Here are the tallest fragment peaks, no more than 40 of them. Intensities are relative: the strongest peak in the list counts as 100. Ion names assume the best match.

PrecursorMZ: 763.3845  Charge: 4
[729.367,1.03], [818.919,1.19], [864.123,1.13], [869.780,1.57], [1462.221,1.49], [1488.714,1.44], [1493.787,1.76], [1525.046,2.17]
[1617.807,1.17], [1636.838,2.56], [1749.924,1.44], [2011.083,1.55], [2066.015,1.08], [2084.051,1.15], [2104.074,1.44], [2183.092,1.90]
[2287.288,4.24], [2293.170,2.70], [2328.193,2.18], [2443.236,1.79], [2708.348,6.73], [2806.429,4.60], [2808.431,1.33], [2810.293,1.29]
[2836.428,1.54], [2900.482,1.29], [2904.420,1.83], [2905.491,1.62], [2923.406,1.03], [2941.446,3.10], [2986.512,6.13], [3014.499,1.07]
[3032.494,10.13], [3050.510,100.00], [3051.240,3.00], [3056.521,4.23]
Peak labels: 1636.838 = y14, 818.919 = y14++, 1749.924 = y15, 2328.193 = y20, 2443.236 = y21, 2806.429 = y24, 2904.420 = b25, 3050.510 = prec
Match: M[Oxidation]PVTYDNGFLFIHTDKPVYTPHQSVK (60%)
Observed mass: 3049.509 Da

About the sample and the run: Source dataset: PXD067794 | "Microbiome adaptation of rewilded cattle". organism=Bos taurus. Conditions of this sample: material: feces; setting: rewilded free-ranging herd, forest and coastal foraging; extract: microbial cell protein, in-gel tryptic digest. Enzyme used for proteolysis: trypsin. Measured on timsTOF Pro.